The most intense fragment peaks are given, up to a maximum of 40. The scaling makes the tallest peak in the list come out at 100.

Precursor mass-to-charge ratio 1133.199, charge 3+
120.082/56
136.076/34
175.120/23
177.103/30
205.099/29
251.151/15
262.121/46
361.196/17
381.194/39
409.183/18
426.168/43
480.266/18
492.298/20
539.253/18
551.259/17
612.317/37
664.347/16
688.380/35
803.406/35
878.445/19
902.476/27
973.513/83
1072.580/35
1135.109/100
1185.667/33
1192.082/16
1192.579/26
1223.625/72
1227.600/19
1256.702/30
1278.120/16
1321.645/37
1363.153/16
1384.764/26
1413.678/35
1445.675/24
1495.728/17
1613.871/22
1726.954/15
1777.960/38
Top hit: GFGFVTM(+15.99)STAAEVEAAAQQFN(+0.98)GYEFEGRPLR, strong
Modifications: oxidation on M7 and deamidation on N21 | Elemental formula: C151H221N39O49S | Bonds covered: 9 of 30 | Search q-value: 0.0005 | Measured neutral mass: 3396.575 Da
Peak identities: {"immonium F": 120.082, "immonium Y": 136.076, "y1": 175.120, "a2": 177.103, "b2": 205.099, "b3": 262.121, "y10(2+)": 612.317, "y21(2+)": 1192.082, "y21(2+) M+1": 1192.579, "y10": 1223.625, "y22(2+)": 1227.600, "y23(2+)": 1278.120, "y24(2+)": 1321.645, "y26-64(2+)": 1413.678, "y26(2+)": 1445.675}

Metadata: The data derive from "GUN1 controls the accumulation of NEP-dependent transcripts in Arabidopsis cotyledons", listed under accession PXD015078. The sample material stems from Arabidopsis thaliana. The sample: strain: Col-0; genotype: wild type; material: seedlings (cotyledons); treatment: none (no lincomycin); time: 6 days after sowing; extract: soluble protein fraction. Cleavage enzyme: trypsin. The measurements were made on Q Exactive.